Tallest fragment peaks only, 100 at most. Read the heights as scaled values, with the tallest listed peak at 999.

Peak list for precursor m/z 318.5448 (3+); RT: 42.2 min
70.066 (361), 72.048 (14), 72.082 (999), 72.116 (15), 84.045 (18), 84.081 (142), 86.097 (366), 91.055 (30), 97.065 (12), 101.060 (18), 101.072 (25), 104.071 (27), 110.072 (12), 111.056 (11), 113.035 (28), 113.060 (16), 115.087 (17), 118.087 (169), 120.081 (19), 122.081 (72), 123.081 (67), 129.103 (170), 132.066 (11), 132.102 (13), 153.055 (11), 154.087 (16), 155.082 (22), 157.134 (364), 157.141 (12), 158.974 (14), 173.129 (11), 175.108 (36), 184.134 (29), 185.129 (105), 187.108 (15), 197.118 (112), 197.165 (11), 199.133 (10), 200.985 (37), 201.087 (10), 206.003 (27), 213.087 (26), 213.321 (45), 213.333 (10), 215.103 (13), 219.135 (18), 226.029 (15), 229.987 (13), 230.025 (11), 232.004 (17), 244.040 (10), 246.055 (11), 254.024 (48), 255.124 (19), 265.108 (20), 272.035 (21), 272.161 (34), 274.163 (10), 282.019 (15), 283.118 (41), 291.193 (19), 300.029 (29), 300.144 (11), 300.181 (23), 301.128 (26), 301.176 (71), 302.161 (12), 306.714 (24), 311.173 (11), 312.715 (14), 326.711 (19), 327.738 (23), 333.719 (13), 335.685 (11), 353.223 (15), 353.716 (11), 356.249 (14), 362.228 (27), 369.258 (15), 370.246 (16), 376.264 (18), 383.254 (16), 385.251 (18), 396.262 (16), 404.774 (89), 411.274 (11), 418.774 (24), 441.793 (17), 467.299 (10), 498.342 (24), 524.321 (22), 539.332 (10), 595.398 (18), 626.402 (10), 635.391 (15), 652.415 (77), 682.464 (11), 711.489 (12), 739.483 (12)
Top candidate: ALKKQLPGV
ID confidence: 95%
PTMs: none; Molecular formula: C44H80N12O11; Monoisotopic mass: 952.6070 Da; Precursor mass error: +5.9 ppm; Explained intensity: 59%; Backbone bonds with an ion: 6 of 8; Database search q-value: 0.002; Protein: Poly [ADP-ribose] polymerase 1 (PARP1, P09874); Residues the ladder does not order: K3-Q5
Marked peaks: {"imm(P)": 70.07, "imm(V)": 72.08, "imm(Q-NH3)": 84.05, "imm(K-NH3)": 84.08, "imm(L/I)": 86.10, "imm(Q)": 101.07, "y1": 118.09, "int PG": 155.08, "a2": 157.13, "y2": 175.11, "b2": 185.13, "y3": 272.16, "int KQL": 370.25, "y4": 385.25, "b8(2+)": 418.77, "y8(2+)": 441.79, "int KQLP": 467.30, "int LKKQ": 498.34, "b6": 682.46}

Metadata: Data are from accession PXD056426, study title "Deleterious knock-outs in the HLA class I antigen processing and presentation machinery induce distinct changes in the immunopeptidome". Source organism: Homo sapiens. The sample: strain: HAP1; material: cultured cells; extract: HLA class I immunopeptides (W6/32 immunoprecipitation). Enzyme: none (no digestion step). Instrument: Q Exactive HF; fragmentation: HCD.